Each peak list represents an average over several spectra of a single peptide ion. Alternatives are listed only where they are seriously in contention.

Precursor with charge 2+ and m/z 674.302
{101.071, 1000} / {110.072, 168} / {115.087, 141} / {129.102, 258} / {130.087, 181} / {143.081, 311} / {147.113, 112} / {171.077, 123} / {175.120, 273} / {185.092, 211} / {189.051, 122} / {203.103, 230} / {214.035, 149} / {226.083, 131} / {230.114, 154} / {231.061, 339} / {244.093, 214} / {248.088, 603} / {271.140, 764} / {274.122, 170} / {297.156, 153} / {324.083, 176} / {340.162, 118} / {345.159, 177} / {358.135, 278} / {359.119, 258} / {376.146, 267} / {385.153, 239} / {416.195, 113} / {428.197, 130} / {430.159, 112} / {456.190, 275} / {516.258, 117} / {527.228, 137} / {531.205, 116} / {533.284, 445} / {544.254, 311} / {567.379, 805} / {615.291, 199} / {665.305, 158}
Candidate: AAQMAAAGQTAQND
How sure: probable
Modifications: none | Elemental formula: C52H86N18O22S | Calculated monoisotopic mass: 1346.5885 Da | Bonds covered: 6 of 13 | Protein: D-alanyl-D-alanine endopeptidase (pbpG, P0AFI5) | Position in protein: 297-310 | Residues whose order the peaks leave open: M4-A6, G8-A11, N13-D14
Peak annotations:
101.071	imm. Q
271.140	b3
248.088	y2
231.061	y2-NH3
143.081	b2
544.254	b6
358.135	y3-H2O
456.190	b5-NH3
376.146	y3
359.119	y3-NH3
385.153	b4-NH3
615.291	b7
345.159	int. MAAA
274.122	int. MAA
230.114	int. QT
115.087	a2
527.228	b6-NH3
516.258	a6
531.205	y5-NH3
430.159	y4-NH3

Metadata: The biological material was derived from Escherichia coli. Ion dissociation was performed by HCD.